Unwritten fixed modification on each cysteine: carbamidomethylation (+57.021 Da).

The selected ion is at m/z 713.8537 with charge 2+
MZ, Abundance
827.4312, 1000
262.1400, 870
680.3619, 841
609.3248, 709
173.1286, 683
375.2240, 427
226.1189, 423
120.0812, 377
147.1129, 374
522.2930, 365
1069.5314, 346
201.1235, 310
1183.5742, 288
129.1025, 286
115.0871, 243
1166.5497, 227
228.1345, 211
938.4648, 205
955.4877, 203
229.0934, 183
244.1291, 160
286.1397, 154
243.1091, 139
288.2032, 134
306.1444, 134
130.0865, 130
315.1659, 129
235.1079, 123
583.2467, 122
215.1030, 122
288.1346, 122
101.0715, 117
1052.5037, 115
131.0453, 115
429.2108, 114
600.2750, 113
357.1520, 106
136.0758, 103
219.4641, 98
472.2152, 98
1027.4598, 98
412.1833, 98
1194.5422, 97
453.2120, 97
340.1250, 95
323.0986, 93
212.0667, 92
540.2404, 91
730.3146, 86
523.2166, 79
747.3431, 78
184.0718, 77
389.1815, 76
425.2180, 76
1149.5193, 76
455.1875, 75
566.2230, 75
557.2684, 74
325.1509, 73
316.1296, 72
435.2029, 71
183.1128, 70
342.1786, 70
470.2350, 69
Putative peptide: (carb)-SLNNQFASFIDK (0.75) or none of these (0.25)
Identified fragments: 101.07 -> imm Q | 120.08 -> imm F | 129.10 -> y1-18 | 130.09 -> y1-17 | 131.05 -> b1 | 147.11 -> y1 | 226.12 -> b2-18 | 228.13 -> LN internal | 229.09 -> NN internal | 235.11 -> SF internal | 243.11 -> NQ internal | 244.13 -> b2 | 262.14 -> y2 | 288.13 -> FAS-18 internal | 306.14 -> FAS internal | 342.18 -> LNN internal | 357.15 -> NNQ internal | 375.22 -> y3 | 453.21 -> FASF internal | 455.19 -> b4-17 | 470.24 -> LNNQ internal | 472.22 -> b4 | 522.29 -> y4 | 583.25 -> b5-17 | 600.28 -> b5 | 609.32 -> y5 | 680.36 -> y6 | 730.31 -> b6-17 | 747.34 -> b6 | 827.43 -> y7 | 938.46 -> y8-17 | 955.49 -> y8 | 1052.50 -> y9-17 | 1069.53 -> y9 | 1166.55 -> y10-17 | 1183.57 -> y10

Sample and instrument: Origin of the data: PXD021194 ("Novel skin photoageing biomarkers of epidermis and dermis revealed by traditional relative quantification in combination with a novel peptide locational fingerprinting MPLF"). Taxon: Homo sapiens. Sample details: material: skin epidermis. Proteins were proteolysed with trypsin. The fragmentation method was HCD, and the measurements were made on Q Exactive.